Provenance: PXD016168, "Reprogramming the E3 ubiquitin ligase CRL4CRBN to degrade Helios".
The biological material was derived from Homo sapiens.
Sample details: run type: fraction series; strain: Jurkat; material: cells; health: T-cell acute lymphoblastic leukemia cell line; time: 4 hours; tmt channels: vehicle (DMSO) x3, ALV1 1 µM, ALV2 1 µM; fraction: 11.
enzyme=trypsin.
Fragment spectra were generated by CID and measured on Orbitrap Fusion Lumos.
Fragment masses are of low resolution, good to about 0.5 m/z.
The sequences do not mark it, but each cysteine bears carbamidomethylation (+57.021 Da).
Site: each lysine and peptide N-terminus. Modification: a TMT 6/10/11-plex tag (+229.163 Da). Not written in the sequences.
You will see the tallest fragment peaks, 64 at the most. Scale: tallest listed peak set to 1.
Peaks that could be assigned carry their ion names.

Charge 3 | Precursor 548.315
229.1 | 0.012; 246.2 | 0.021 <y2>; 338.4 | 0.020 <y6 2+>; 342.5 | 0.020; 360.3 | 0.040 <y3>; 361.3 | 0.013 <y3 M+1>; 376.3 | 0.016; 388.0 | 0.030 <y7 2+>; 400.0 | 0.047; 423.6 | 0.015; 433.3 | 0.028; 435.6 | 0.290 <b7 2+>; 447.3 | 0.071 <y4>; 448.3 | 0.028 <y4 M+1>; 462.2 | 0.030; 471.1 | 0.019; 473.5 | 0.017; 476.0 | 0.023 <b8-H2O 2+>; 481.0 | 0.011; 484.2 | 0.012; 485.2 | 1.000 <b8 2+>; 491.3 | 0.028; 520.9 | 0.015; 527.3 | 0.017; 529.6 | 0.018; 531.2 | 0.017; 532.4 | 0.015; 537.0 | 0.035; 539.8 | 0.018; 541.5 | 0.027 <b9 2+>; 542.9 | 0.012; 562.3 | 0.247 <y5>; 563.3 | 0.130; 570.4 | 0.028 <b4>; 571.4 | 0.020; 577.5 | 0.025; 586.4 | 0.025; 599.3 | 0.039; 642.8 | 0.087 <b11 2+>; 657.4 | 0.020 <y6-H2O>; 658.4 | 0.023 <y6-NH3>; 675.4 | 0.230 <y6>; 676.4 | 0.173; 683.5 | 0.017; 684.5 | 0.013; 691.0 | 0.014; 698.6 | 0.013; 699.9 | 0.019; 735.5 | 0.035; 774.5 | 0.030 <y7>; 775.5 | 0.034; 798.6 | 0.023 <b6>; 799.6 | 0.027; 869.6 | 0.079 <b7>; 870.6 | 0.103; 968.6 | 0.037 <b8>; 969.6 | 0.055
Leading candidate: LVGALDAVLDSNAR
Probability: 99%
Close rivals: none in contention
PTMs: only the fixed ones
Molecular formula: C68[13C]4H124N19[15N]O23
Theoretical neutral mass: 1641.9253 Da
Backbone bonds with an ion: 8 of 13
Source protein: TBC1 domain family member 8 (TBC1D8, O95759)
Protein's organism: Homo sapiens
Observed mass: 1641.923 Da